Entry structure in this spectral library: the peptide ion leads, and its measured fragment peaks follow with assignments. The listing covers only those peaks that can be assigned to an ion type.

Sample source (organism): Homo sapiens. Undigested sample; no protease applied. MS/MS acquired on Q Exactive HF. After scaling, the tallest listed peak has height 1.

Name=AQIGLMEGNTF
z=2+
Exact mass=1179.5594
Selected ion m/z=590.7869
[86.097, 0.34] imm(L/I)
[120.081, 0.37] imm(F)
[166.087, 0.27] y1+
[171.114, 0.05] int(IG)
[172.072, 0.05] int(GN)
[183.077, 0.24] b2-NH3+
[200.104, 1.00] b2+
[216.099, 0.05] int(NT)
[249.124, 0.08] y2-H2O+
[261.091, 0.14] int(ME)
[267.135, 0.25] y2+
[284.197, 0.05] int(IGL)
[313.187, 0.07] b3+
[363.165, 0.05] y3-H2O+
[370.211, 0.06] b4+
[420.189, 0.05] y4-H2O+
[431.198, 0.06] int(GLME)
[483.294, 0.06] b5+
[549.228, 0.07] y5-H2O+
[680.270, 0.07] y6-H2O+
[681.257, 0.07] y6-NH3+
[743.375, 0.06] b7+
Confidence: very high

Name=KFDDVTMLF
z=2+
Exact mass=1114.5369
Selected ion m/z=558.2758
[84.082, 0.25] imm(K-NH3)
[86.097, 1.00] imm(L/I)
[104.054, 0.23] imm(M)
[120.081, 0.43] imm(F)
[166.087, 0.53] y1+
[279.171, 0.07] y2+
[391.199, 0.06] b3+
[688.332, 0.13] b6-H2O+
[706.343, 0.10] b6+
[837.384, 0.37] b7+
Confidence: very high

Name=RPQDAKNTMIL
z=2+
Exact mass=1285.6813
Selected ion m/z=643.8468
[101.072, 0.04] imm(Q)
[104.054, 0.06] imm(M)
[132.102, 0.03] y1+
[245.187, 0.07] y2+
[396.711, 0.03] b7-H2O++
[456.240, 0.06] b8++
[513.247, 0.03] b9-NH3++
[568.285, 0.12] b5+
[569.792, 0.05] b10-NH3++
[696.382, 0.16] b6+
[810.420, 0.12] b7+
[893.459, 0.06] b8-H2O+
[911.466, 0.06] b8+
[1024.497, 0.28] b9-H2O+
[1042.510, 0.36] b9+
[1127.603, 0.44] a10+
[1155.598, 0.27] b10+
[1286.688, 1.00] prec+
Confidence: very high

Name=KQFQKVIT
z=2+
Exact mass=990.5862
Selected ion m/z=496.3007
[72.082, 0.32] imm(V)
[84.081, 0.77] imm(K-NH3)
[86.097, 0.97] imm(L/I)
[101.072, 0.12] imm(Q)
[120.066, 0.14] y1+
[120.081, 0.11] imm(F)
[233.150, 0.30] y2+
[239.150, 0.15] b2-H2O+
[240.134, 0.19] b2-NH3+
[404.229, 0.13] b3+
[460.312, 0.09] y4+
[503.297, 0.22] int(FQKV)
[515.261, 0.11] b4-NH3+
[660.382, 0.27] b5+
[731.456, 0.33] a6+
[741.441, 0.64] b6-H2O+
[759.453, 0.84] b6+
[844.540, 1.00] a7+
[855.510, 0.17] b7-NH3+
[872.536, 0.37] b7+
[991.593, 0.50] prec+
Confidence: very high

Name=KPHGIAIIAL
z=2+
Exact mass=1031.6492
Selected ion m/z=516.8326
[84.082, 0.03] imm(K-NH3)
[86.097, 1.00] imm(L/I)
[110.072, 0.02] imm(H)
[132.102, 0.27] y1+
[185.129, 0.10] y2-H2O+
[203.140, 0.28] y2+
[226.156, 0.05] b2+
[302.682, 0.01] b6++
[308.172, 0.02] int(HGI)
[363.215, 0.01] b3+
[379.209, 0.02] int(HGIA)
[476.263, 0.02] int(PHGIA)
[589.346, 0.06] int(PHGIAI)
[604.359, 0.10] b6+
[689.448, 0.02] a7+
[699.431, 0.02] b7-H2O+
[717.443, 0.76] b7+
[830.527, 0.45] b8+
[901.566, 0.03] b9+
Confidence: very high